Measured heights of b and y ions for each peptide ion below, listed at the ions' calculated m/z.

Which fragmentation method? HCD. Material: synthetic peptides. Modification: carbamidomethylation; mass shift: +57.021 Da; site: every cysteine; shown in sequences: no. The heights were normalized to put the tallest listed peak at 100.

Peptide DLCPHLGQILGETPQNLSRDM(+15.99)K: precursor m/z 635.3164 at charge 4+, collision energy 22
147.1128  4 [y1],
229.1183  12 [b2],
294.1482  6 [y2],
389.1489  7 [b3],
461.2160  11 [b8^2],
502.2523  9 [y13^3],
517.7581  16 [b9^2],
539.9470  2 [y14^3],
552.7770  11 [y9^2],
574.3000  10 [b10^2],
602.8108  2 [b11^2],
603.3008  13 [y10^2],
667.3321  2 [b12^2],
667.8221  10 [y11^2],
685.0214  14 [y18^3],
696.3328  100 [y12^2],
717.3723  38 [y19^3],
717.8559  2 [b13^2],
752.8749  39 [y13^2],
765.3923  8 [y6],
766.3823  2 [b14^2],
770.7158  49 [y20^3],
808.4105  48 [y21^3],
809.4169  9 [y14^2],
887.4330  4 [b16^2],
921.4247  16 [b8],
1007.4938  2 [y8],
1034.5088  20 [b9]

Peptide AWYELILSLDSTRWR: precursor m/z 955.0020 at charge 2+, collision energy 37
175.1190  61 [y1],
258.1237  100 [b2],
421.1870  20 [b3],
550.2296  47 [b4],
663.3137  19 [b5],
680.3908  35 [y11^2],
705.3791  41 [y5],
776.3978  13 [b6],
1133.6062  14 [y9]

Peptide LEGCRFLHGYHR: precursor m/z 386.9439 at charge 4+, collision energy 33
156.5926  2 [y2^2],
175.1190  41 [y1],
238.1242  1 [y3^2],
243.1339  10 [b2],
266.6350  6 [y4^2],
312.1779  11 [y2],
335.1644  26 [y5^2],
391.7065  1 [y6^2],
415.8734  1 [y9^3],
434.8806  20 [y10^3],
465.2407  4 [y7^2],
475.2412  14 [y3],
477.8948  15 [y11^3],
532.2626  100 [y4],
543.2912  3 [y8^2],
616.2872  1 [b5],
651.8173  11 [y10^2],
669.3216  29 [y5],
763.3556  17 [b6],
782.4056  2 [y6],
929.4741  1 [y7]

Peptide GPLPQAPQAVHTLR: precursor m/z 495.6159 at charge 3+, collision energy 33
155.0815  100 [b2],
175.1190  13 [y1],
263.6584  7 [y4^2],
268.1656  18 [b3],
288.2030  4 [y2],
313.1927  3 [y5^2],
365.2183  1 [b4],
389.2507  10 [y3],
412.7405  2 [y7^2],
461.2669  37 [y8^2],
493.2769  1 [b5],
496.7854  26 [y9^2],
526.3096  26 [y4],
560.8147  6 [y10^2],
564.3140  2 [b6],
609.3411  58 [y11^2],
625.3780  8 [y5],
665.8831  4 [y12^2],
696.4152  6 [y6],
824.4737  4 [y7],
921.5265  44 [y8],
992.5636  21 [y9],
1120.6222  3 [y10]

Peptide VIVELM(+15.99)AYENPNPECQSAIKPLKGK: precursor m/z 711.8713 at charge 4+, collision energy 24
147.1128  1 [y1],
204.1343  2 [y2],
213.1598  25 [b2],
312.2282  5 [b3],
332.2292  1 [y3],
427.7947  1 [y8^2],
441.2708  6 [b4],
485.9378  13 [y13^3],
535.3400  1 [y10^2],
542.3661  4 [y5],
554.3548  4 [b5],
556.3030  53 [y15^3],
594.3173  5 [y16^3],
615.3553  4 [y11^2],
670.4610  2 [y6],
679.8766  3 [y12^2],
701.3902  9 [b6],
715.3650  1 [y19^3],
728.4030  100 [y13^2],
764.3768  2 [y20^3],
772.4274  13 [b7],
785.4245  9 [y14^2],
802.0715  3 [y21^3],
833.9509  39 [y15^2],
845.0857  1 [y22^3],
878.1085  3 [y23^3],
890.9724  10 [y16^2],
935.4907  6 [b8],
955.4937  5 [y17^2],
1037.0253  2 [y18^2],
1064.5332  8 [b9],
1072.5438  2 [y19^2],
1178.5762  8 [b10]

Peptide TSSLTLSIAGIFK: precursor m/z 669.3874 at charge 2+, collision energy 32
147.1128  31 [y1],
189.0870  23 [b2],
276.1190  21 [b3],
294.1812  30 [y2],
389.2031  8 [b4],
464.2867  20 [y4],
535.3239  35 [y5],
648.4079  19 [y6],
735.4399  66 [y7],
848.5240  40 [y8],
949.5717  100 [y9],
1062.6558  12 [y10],
1149.6877  22 [y11],
1236.7198  5 [y12]

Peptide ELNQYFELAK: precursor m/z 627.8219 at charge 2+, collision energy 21
147.1128  36 [y1],
218.1499  42 [y2],
243.1339  34 [b2],
331.2340  27 [y3],
357.1768  11 [b3],
449.7371  7 [y7^2],
460.2766  47 [y4],
485.2354  10 [b4],
506.7585  73 [y8^2],
563.3006  11 [y9^2],
607.3450  96 [y5],
648.2988  7 [b5],
770.4083  100 [y6],
795.3672  4 [b6],
898.4669  35 [y7],
924.4098  3 [b7],
1012.5098  66 [y8],
1037.4939  3 [b8],
1108.5310  3 [b9],
1125.5939  1 [y9]

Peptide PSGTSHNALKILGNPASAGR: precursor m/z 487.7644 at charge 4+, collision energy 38
175.1190  19 [y1],
185.0921  9 [b2],
232.1404  8 [y2],
279.6534  26 [y6^2],
284.1297  8 [b6^2],
303.1775  11 [y3],
343.1612  2 [b4],
376.6697  17 [b8^2],
390.2096  100 [y4],
430.1932  1 [b5],
433.2118  4 [b9^2],
461.2467  55 [y5],
497.2592  10 [b10^2],
553.8013  2 [b11^2],
558.2994  84 [y6],
567.2521  6 [b6],
638.8541  2 [b13^2],
672.3423  4 [y7],
681.2951  8 [b7],
695.8755  4 [b14^2],
729.3638  20 [y8],
752.3322  13 [b8],
842.4479  15 [y9],
865.4163  23 [b9],
955.5320  5 [y10],
993.5112  4 [b10]

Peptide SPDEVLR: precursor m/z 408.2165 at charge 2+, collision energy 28
175.1190  6 [y1],
185.0921  12 [b2],
258.6606  1 [y4^2],
288.2030  6 [y2],
300.1190  4 [b3],
316.1741  1 [y5^2],
364.7005  100 [y6^2],
387.2714  11 [y3],
429.1616  2 [b4],
516.3140  16 [y4],
528.2300  1 [b5],
631.3409  40 [y5],
641.3141  1 [b6],
728.3937  4 [y6]

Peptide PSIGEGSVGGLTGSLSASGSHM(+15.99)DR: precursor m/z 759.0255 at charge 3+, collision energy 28
175.1190  79 [y1],
185.0921  100 [b2],
287.6237  10 [y4^2],
290.1459  7 [y2],
298.1761  41 [b3],
331.1398  4 [y5^2],
355.1976  28 [b4],
359.6505  18 [y6^2],
403.1665  30 [y7^2],
437.1813  14 [y3],
438.6851  26 [y8^2],
482.2011  53 [y9^2],
484.2402  62 [b5],
538.7431  21 [y10^2],
541.2617  9 [b6],
574.2402  17 [y4],
610.7698  21 [y12^2],
661.2937  39 [y13^2],
718.2937  45 [y6],
727.3621  32 [b8],
746.3464  24 [y15^2],
774.8572  84 [y16^2],
784.3835  25 [b9],
805.3257  79 [y7],
824.3914  26 [y17^2],
841.4050  17 [b10],
867.9074  18 [y18^2],
876.3629  56 [y8],
896.4182  71 [y19^2],
954.4891  20 [b11],
960.9395  19 [y20^2],
963.3949  83 [y9],
989.4502  71 [y21^2],
1045.9922  35 [y22^2],
1050.9788  17 [b23^2],
1055.5367  11 [b12],
1076.4789  14 [y10],
1089.5082  24 [y23^2],
1199.5902  13 [b14],
1220.5325  22 [y12],
1321.5801  14 [y13]

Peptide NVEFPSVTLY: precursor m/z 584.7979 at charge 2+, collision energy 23
182.0812  100 [y1],
214.1186  23 [b2],
295.1652  39 [y2],
343.1612  13 [b3],
396.2129  10 [y3],
490.2296  13 [b4],
679.3661  24 [y6],
773.3828  12 [b7],
874.4305  46 [b8],
987.5146  29 [b9]